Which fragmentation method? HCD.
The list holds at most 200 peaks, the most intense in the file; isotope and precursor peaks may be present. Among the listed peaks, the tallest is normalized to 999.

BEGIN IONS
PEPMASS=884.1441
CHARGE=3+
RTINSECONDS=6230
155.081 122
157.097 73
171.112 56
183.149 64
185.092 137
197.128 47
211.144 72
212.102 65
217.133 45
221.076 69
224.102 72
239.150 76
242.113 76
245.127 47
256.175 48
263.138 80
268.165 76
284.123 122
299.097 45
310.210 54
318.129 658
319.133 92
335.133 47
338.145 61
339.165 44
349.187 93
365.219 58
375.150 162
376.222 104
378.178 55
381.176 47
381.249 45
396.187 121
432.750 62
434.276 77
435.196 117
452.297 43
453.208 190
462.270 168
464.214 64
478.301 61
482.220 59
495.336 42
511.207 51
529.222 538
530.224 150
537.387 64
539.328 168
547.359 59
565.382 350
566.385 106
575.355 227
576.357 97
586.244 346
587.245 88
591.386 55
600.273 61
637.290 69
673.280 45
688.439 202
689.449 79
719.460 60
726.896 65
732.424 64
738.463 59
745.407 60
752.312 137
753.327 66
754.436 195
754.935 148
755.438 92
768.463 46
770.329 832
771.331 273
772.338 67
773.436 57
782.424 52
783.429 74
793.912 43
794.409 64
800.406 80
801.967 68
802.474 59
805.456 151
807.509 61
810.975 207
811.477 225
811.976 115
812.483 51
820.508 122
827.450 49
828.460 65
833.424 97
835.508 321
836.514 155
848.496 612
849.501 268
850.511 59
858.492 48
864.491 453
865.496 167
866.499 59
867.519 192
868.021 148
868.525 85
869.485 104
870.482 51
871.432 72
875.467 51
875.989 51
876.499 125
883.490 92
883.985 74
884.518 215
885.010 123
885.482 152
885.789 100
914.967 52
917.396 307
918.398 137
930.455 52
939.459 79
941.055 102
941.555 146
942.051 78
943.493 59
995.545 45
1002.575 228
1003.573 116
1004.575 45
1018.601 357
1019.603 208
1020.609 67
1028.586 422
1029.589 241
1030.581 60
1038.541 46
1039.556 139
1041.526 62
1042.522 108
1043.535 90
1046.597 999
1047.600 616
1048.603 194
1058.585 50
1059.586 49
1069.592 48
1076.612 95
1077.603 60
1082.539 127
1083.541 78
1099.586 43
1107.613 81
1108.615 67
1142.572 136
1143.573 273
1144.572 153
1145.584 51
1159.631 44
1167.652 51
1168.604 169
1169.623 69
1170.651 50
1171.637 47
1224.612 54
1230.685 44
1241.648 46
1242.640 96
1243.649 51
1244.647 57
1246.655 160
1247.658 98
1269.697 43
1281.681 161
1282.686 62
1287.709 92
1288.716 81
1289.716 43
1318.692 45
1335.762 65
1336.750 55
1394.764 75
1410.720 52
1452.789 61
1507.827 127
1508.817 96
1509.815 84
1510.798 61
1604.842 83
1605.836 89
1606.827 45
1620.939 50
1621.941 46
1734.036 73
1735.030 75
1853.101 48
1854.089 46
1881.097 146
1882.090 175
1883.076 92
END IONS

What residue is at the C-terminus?
D, aspartate.

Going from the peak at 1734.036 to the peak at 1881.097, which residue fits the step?
The step is 147.061; phenylalanine (F) has residue mass 147.068 and matches it.

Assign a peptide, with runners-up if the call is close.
{"VRPVLPGEPTPPPGLLLFPSGPGGPSD": "99%"}

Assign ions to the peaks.
| m/z | ion |
|---|---|
| 221.08 | y2 |
| 318.13 | y3 |
| 375.15 | y4 |
| 529.22 | y6 |
| 586.24 | y7 |
| 673.28 | y8 |
| 770.33 | y9 |
| 917.40 | y10 |
| 1143.57 | y12 |
| 1410.72 | y15 |
| 1604.84 | y17 |
| 256.18 | b2 |
| 452.30 | b4 |
| 565.38 | b5 |
| 719.46 | b7 |
| 848.50 | b8 |
| 1046.60 | b10 |
| 1394.76 | b14 |
| 754.44 | b15^2+ |
| 1620.94 | b16 |
| 810.98 | b16^2+ |
| 1734.04 | b17 |
| 867.52 | b17^2+ |
| 1881.10 | b18 |
| 941.06 | b18^2+ |
| 511.21 | y6-H2O |
| 752.31 | y9-H2O |
| 239.15 | b2-NH3 |
| 1028.59 | b10-H2O |
| 801.97 | b16-H2O^2+ |
| 537.39 | a5 |
| 820.51 | a8 |
| 1018.60 | a10 |
| 1853.10 | a18 |
| 155.08 | PG internal |
| 157.10 | PS-CO internal |
| 171.11 | GL internal |
| 183.15 | LP-CO internal |
| 185.09 | PS internal |
| 197.13 | PV internal |
| 211.14 | LP internal |
| 212.10 | GPG internal |
| 217.13 | FP-CO internal |
| 224.10 | PSG-H2O internal |
| 242.11 | PSG internal |
| 245.13 | FP internal |
| 268.17 | LPG internal |
| 284.12 | PGE internal |
| 310.21 | PVL internal |
| 339.17 | PSGP internal |
| 349.19 | PPPG internal |
| 365.22 | PPGL internal |
| 381.18 | PGEP internal |
| 381.25 | PGLL internal |
| 396.19 | PSGPG internal |
| 453.21 | PSGPGG internal |
| 462.27 | PPPGL internal |
| 478.30 | PPGLL internal |
| 482.22 | PGEPT internal |
| 575.36 | PPPGLL internal |
| 591.39 | PPGLLL internal |
| 319.13 | y3 iso1 |
| 530.22 | y6 iso1 |
| 566.39 | b5 iso1 |
| 576.36 | PPPGLL internal iso1 |
| 587.25 | y7 iso1 |
| 754.94 | b15^2+ iso1 |
| 755.44 | b15^2+ iso2 |
| 771.33 | y9 iso1 |
| 772.34 | y9 iso2 |
| 802.47 | b16-H2O^2+ iso1 |
| 811.48 | b16^2+ iso1 |
| 811.98 | b16^2+ iso2 |
| 812.48 | b16^2+ iso3 |
| 849.50 | b8 iso1 |
| 850.51 | b8 iso2 |
| 868.02 | b17^2+ iso1 |
| 868.53 | b17^2+ iso2 |
| 918.40 | y10 iso1 |
| 941.56 | b18^2+ iso1 |
| 942.05 | b18^2+ iso2 |
| 1019.60 | a10 iso1 |
| 1020.61 | a10 iso2 |
| 1029.59 | b10-H2O iso1 |
| 1047.60 | b10 iso1 |
| 1048.60 | b10 iso2 |
| 1144.57 | y12 iso1 |
| 1145.58 | y12 iso2 |
| 1605.84 | y17 iso1 |
| 1606.83 | y17 iso2 |
| 1621.94 | b16 iso1 |
| 1735.03 | b17 iso1 |
| 1854.09 | a18 iso1 |
| 1882.09 | b18 iso1 |

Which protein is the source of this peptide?
Kinesin-like protein KIFC1 (KIFC1, Q9BW19), residues 317 to 343.

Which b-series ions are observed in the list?
b2, b4, b5, b7, b8, b10, b14, b15, b16, b17 and b18.

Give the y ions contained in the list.
y2, y3, y4, y6, y7, y8, y9, y10, y12, y15 and y17.